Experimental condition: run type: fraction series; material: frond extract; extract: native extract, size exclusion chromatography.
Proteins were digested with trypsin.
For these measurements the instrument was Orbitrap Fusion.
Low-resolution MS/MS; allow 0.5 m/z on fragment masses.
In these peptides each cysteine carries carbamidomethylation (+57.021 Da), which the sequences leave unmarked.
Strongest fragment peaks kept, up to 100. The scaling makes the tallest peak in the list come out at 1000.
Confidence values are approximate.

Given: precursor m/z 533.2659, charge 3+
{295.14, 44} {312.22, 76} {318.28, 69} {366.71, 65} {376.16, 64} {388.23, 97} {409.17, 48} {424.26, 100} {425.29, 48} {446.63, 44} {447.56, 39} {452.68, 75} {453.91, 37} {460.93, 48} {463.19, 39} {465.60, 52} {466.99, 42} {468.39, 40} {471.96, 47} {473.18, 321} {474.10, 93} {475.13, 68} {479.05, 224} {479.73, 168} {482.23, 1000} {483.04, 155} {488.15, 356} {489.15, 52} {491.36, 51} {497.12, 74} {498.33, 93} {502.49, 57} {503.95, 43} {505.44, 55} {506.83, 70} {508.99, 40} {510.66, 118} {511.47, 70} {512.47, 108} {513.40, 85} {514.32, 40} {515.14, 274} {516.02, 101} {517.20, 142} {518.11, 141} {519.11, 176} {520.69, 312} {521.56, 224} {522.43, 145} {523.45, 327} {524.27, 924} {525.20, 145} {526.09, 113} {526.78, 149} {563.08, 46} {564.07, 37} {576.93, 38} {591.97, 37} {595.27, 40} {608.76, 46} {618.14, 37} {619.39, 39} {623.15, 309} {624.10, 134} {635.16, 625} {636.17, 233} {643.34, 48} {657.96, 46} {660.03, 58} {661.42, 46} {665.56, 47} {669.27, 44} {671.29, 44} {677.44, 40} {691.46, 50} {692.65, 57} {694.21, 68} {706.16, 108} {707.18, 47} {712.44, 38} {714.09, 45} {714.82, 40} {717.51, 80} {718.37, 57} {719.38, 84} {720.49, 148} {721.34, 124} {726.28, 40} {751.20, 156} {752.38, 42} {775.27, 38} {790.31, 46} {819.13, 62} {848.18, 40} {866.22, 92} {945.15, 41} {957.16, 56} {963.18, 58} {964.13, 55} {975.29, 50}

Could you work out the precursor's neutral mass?
The neutral mass is 1596.776 Da, from (m/z − 1.00728) × 3.

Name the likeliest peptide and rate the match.
VHGVELPDGAVDFDK
Confidence in the match: confident

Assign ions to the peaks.
ion	m/z
y3	409.17
b8^2+	424.26
y9^2+	482.23
b10^2+	488.15
y4	524.27
y4 13C	525.20
y5	623.15
y5 13C	624.10
b6	635.16
b6 13C	636.17
y6	694.21
y7	751.20
y7 13C	752.38
y8	866.22
b10	975.29

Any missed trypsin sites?
Count: 0.

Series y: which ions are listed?
y3, y4, y5, y6, y7, y8 and y9.